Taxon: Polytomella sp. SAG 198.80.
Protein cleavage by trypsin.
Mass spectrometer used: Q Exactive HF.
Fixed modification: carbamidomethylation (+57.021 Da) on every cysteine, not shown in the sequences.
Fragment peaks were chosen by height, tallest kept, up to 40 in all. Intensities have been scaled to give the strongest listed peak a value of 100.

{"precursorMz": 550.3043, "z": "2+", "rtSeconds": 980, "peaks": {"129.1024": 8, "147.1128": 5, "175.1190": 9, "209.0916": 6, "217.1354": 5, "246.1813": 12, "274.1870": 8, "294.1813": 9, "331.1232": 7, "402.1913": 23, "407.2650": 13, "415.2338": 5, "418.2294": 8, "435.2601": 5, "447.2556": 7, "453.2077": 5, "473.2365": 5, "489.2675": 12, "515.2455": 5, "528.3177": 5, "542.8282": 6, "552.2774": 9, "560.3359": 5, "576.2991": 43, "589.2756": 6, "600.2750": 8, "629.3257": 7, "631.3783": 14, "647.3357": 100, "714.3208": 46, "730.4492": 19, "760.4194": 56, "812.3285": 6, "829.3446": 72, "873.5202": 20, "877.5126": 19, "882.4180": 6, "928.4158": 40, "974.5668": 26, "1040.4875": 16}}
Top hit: EPIIASAGDVK [0.99]
Modified residues: none
Theoretical neutral mass: 1098.5921 Da
Error: +1.8 ppm
Intensity explained: 39%
Bonds covered: 7 of 10
Peptide ends: one end was not made by the enzyme
Fragment annotation: 147.1128 y1 | 246.1813 y2 | 418.2294 y4 | 489.2675 y5 | 576.2991 y6 | 647.3357 y7 | 760.4194 y8 | 129.1024 y1-H2O | 629.3257 y7-H2O | 209.0916 b2-H2O | 435.2601 b4-H2O | 331.1232 internal SAGD